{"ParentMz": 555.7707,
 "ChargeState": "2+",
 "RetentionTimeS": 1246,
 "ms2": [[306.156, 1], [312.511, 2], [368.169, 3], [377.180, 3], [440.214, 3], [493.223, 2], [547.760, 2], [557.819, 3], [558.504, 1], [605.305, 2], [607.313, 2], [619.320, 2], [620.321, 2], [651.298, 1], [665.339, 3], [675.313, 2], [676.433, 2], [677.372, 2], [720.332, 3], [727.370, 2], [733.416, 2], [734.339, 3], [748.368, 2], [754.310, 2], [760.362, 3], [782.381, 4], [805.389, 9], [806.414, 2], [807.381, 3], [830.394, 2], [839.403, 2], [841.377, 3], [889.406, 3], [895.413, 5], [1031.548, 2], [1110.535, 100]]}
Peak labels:
306.156: y2
619.320: y5
782.381: y6
839.403: y7
605.305: b5
734.339: b6
805.389: b7
1110.535: precursor
Peptide call: RDGYLEAMR (prob. 0.90)
Mods: none; Intensity explained: 64%; Bonds covered: 6 of 8; From protein: SalR-family ligand-binding transcriptional regulator (CCNA_02401, A0A0H3CAD0); Precursor neutral mass: 1109.527 Da; Order not fixed by the main ion series: R1-D2, M8-R9

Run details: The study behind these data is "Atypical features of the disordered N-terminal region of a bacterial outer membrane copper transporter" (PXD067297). The sample originates from Caulobacter vibrioides NA1000. Recorded for this sample: strain: NA1000; medium: PYE. Proteolytic enzyme: trypsin. The data come from timsTOF Pro.